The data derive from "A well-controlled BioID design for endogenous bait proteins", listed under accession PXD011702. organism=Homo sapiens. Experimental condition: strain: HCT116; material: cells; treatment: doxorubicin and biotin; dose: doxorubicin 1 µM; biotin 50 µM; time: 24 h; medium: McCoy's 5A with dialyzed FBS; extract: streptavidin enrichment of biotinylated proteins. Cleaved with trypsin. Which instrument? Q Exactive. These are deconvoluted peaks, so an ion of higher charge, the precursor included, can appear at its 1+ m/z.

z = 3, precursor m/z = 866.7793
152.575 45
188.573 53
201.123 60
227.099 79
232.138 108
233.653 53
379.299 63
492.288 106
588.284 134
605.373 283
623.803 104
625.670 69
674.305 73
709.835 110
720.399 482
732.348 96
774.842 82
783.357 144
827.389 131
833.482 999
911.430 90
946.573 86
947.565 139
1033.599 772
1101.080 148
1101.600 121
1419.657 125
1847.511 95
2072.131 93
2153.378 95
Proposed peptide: GDPESPRPPALDDAFSILDLFLGR
How sure: very likely
Mods: none
Elemental formula: C117H180N30O37
Matched intensity: 67%
Observed mass: 2597.316 Da
Residues the ladder does not order: G1-D13, F21-L22, G23-R24
Labelled peaks:
mz,ion
833.482,y7
1033.599,y9
720.399,y6
605.373,y5
783.357,b15++
709.835,b14++
232.138,y2
492.288,y4
946.573,y8
774.842,b15-NH3++
227.099,internal-PE
674.305,b13++
201.123,internal-SI